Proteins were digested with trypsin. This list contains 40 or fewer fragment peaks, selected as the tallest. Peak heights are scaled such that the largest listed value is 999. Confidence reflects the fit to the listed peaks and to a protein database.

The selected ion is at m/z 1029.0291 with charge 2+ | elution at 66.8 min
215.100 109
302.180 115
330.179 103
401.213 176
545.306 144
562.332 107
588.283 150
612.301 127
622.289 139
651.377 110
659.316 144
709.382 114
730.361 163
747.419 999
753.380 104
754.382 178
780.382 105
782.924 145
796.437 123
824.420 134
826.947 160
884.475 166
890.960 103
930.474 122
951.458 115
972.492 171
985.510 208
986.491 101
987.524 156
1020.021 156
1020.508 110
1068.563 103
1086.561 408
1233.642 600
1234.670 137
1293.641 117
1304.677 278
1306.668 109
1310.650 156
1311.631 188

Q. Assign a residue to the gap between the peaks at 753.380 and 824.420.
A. Observed 71.040, residue mass 71.037, matched to alanine (A).

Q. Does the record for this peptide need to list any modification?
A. None to report.

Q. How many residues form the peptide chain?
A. Residues: 17.

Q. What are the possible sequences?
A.
1. YLESFLAFTTHPSQFLR, 99%

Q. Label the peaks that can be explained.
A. 622.289 [b5-H2O], 709.382 [y12++], 747.419 [y6], 753.380 [b6], 782.924 [y13++], 824.420 [b7], 884.475 [y7], 890.960 [y15++], 985.510 [y8], 1020.021 [precursor-H2O++], 1020.508 [precursor-NH3++], 1068.563 [y9-H2O], 1086.561 [y9], 1233.642 [y10], 1304.677 [y11], 1310.650 [b11]

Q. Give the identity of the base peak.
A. m/z 747.419, ion y6, the last 6 residues (PSQFLR), charge 1+.

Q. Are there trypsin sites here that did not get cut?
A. None present.

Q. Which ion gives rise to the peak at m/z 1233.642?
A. m/z 1233.642 is assigned as y10, that is, the last 10 residues (FTTHPSQFLR), charge 1+.

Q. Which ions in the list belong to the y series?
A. y6, y7, y8, y9, y10, y11, y12, y13 and y15.